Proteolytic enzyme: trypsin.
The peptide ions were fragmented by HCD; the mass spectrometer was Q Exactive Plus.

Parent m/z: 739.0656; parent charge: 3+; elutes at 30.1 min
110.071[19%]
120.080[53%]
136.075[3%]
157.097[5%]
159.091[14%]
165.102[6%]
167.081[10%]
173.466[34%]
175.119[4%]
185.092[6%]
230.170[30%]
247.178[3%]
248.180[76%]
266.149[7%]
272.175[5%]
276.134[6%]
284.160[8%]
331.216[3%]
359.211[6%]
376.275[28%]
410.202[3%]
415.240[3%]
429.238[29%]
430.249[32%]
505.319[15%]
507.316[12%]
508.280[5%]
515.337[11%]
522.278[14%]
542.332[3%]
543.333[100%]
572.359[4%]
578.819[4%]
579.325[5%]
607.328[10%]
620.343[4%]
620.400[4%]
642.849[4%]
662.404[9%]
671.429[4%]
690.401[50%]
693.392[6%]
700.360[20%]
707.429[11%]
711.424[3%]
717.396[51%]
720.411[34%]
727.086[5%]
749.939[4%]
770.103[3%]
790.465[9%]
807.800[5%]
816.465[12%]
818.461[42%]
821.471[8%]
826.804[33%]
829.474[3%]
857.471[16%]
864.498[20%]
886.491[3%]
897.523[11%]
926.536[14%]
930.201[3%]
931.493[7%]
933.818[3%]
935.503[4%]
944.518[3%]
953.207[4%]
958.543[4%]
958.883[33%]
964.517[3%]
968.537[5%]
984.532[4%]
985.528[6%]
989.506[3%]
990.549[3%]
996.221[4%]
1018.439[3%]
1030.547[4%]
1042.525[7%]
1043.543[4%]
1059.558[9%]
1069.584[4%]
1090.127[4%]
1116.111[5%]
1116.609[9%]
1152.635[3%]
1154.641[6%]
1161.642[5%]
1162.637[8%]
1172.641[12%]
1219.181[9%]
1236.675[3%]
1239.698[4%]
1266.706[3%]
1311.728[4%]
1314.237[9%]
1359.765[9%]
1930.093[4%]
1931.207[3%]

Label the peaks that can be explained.
376.275 -> y1 +K(tmt) | 505.319 -> y2 +Q(deam) | 620.343 -> y3 +D | 717.396 -> y4 +P | 816.465 -> y5 +V | 931.493 -> y6 +D | 1059.558 -> y7 +Q | 1172.641 -> y8 +I | 331.216 -> b1 +(tmt)-T | 607.328 -> b3 +EF | 720.411 -> b4 +I | 857.471 -> b5 +H | 429.238 -> b5++ | 1043.543 -> b6 +W | 522.278 -> b6++ | 578.819 -> b7++ +I | 642.849 -> b8++ +Q | 700.360 -> b9++ +D | 1042.525 -> y7-NH3 | 829.474 -> a5 | 110.071 -> immonium H | 120.080 -> immonium F | 159.091 -> immonium W | 230.170 -> tag ion | 579.325 -> b7++ M+1

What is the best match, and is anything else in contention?
  (tmt)-TEFIHWIQDVPDQ(deam)K(tmt)	99%